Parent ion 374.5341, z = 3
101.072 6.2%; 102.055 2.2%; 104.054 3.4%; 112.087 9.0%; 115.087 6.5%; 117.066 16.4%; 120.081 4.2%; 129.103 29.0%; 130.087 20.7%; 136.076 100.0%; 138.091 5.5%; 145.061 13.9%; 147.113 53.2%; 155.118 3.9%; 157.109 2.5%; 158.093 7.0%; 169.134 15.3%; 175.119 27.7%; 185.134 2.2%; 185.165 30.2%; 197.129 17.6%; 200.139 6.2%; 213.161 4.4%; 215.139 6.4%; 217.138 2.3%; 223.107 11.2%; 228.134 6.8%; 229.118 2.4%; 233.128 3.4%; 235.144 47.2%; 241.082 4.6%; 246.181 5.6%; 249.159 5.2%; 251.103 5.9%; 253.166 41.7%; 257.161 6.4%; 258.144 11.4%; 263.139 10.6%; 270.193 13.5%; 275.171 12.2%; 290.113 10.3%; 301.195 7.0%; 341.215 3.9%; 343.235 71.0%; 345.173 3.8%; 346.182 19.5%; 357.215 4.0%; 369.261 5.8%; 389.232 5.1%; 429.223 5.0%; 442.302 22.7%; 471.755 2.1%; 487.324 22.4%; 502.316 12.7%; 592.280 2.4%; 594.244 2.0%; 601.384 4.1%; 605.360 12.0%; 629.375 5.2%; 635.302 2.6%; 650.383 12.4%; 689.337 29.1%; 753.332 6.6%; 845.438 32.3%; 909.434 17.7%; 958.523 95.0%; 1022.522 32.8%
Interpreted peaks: 175.12 = y1, 346.18 = y3, 753.33 = y6, 909.43 = y7, 1022.52 = y8, 213.16 = b2, 369.26 = b3, 185.13 = b3++, 629.38 = b5, 157.11 = y1-H2O, 158.09 = y1-NH3, 429.22 = y4-CH4SO, 592.28 = y5-CH4SO, 689.34 = y6-CH4SO, 845.44 = y7-CH4SO, 958.52 = y8-CH4SO, 185.17 = a2, 601.38 = a5, 104.05 = immonium M, 112.09 = immonium R-NH3, 136.08 = immonium Y
Leading candidate: VLRPYM(+15.99)GNR, probability 99%
Monoisotopic mass: 1120.5811 Da
Precursor mass error: -0.6 ppm
Share of listed intensity explained: 43%
Bond coverage: 6 of 8
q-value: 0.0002
Protein match: Serine--tRNA ligase (serS, P37464)
Protein positions: 412-420
Species: Bacillus subtilis
Residues whose order the peaks leave open: P4-Y5, G7-N8

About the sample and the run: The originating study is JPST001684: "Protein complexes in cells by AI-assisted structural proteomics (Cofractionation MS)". organism=Bacillus subtilis subsp. subtilis str. 168. B. subtilis 168 cells crosslinked in cell with DSSO or untreated, lysed, native size-exclusion co-fractionation, trypsin digestion, C18 cleanup; label-free LC-MS/MS on Q Exactive HF with Ultimate 3000, 90 min gradient; MaxQuant peak lists. Protease for the digest: trypsin.